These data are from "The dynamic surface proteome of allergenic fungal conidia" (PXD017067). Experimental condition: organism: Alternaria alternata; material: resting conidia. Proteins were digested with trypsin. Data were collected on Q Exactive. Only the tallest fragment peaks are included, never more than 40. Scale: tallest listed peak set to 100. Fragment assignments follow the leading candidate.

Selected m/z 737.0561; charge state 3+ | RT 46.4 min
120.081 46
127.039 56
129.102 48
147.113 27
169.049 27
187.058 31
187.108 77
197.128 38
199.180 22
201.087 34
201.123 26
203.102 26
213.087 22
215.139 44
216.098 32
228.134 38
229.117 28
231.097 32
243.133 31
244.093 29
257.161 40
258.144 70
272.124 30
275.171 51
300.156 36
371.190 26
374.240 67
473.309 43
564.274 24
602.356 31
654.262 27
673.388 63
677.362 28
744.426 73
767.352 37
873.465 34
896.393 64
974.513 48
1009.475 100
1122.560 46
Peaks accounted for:
147.11,y1
275.17,y2
374.24,y3
473.31,y4
602.36,y5
673.39,y6
744.43,y7
873.47,y8
974.51,y9
654.26,b6
767.35,b7
896.39,b8
1009.48,b9
1122.56,b10
129.10,y1-H2O
257.16,y2-H2O
258.14,y2-NH3
197.13,int(LT-H2O)
201.09,int(EA)
201.12,int(EV-CO)
203.10,int(TE-CO)
213.09,int(TE-H2O)
215.14,int(LT)
228.13,int(VQ)
229.12,int(EV)
231.10,int(TE)
243.13,int(IE)
272.12,int(EAA)
300.16,int(AEV)
371.19,int(AAEV)
564.27,int(PSHIE)
677.36,int(PSHIEL)
Sequences that fit:
#1 MSNPSHIELILTEAAEVVQK (high, 99%)
Mods: none
Chemical formula: C96H161N25O32S
Calculated mass: 2208.1460 Da
Precursor mass error: +0.2 ppm
Backbone bonds with an ion: 14 of 19
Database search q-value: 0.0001
Observed mass: 2208.146 Da
Order not fixed by the main ion series: M1-H6